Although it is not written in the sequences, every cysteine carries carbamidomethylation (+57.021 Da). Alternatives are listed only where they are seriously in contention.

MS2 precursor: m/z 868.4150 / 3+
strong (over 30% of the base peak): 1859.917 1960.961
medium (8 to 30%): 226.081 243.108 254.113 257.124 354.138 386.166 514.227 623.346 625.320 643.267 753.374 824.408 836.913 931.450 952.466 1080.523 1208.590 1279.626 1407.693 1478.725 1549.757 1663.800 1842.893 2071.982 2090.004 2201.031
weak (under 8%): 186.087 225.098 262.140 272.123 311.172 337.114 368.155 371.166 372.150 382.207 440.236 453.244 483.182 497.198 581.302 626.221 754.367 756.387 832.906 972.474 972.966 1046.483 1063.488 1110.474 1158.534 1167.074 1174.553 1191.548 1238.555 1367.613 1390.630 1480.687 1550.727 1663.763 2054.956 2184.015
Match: (+42.01)-TQNQETPVNAAQAQQQAQGQQHR (prob. 99%)
Taxon: Sordaria macrospora; Neutral mass: 2602.223 Da; Stretches of unproven order: T1-Q2, P7-V8, G19-Q20, Q21-R23
Explained peaks: {"243.108": "internal QN", "254.113": "b2-H2O", "272.123": "b2", "311.172": "internal PVN", "354.138": "internal NQE-H2O", "368.155": "b3-H2O", "371.166": "internal QNQ", "372.150": "internal NQE", "382.207": "internal PVNA", "386.166": "b3", "440.236": "y3", "453.244": "internal PVNAA", "497.198": "b4-NH3", "514.227": "b4", "581.302": "internal PVNAAQ", "625.320": "y5", "643.267": "b5", "753.374": "y6", "824.408": "y7", "952.466": "y8", "972.474": "y18-NH3++", "1063.488": "y9-NH3", "1080.523": "y9", "1191.548": "y10-NH3", "1208.590": "y10", "1279.626": "y11", "1407.693": "y12", "1478.725": "y13", "1549.757": "y14", "1663.800": "y15", "1842.893": "y17-NH3", "1859.917": "y17", "1960.961": "y18", "2071.982": "y19-H2O", "2090.004": "y19", "2201.031": "y20-NH3"}
Looks chimeric with: NAALEKEQAM(+15.99)IMEDK, 2+, precursor 868.91. Ions: b2 186.087, b3 257.124, y2 262.140, b7 756.387, y9 1110.474, y11 1367.613

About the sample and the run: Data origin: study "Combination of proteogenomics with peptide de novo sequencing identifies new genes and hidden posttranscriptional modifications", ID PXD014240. The analysed material came from Sordaria macrospora. Recorded for this sample: strain: R19027 (wild type); genotype: wild type; genome: PRJNA391581; material: mycelium; time: 7 days; medium: BMM liquid medium; method: trypsin digestion, pH 8. Digest: trypsin.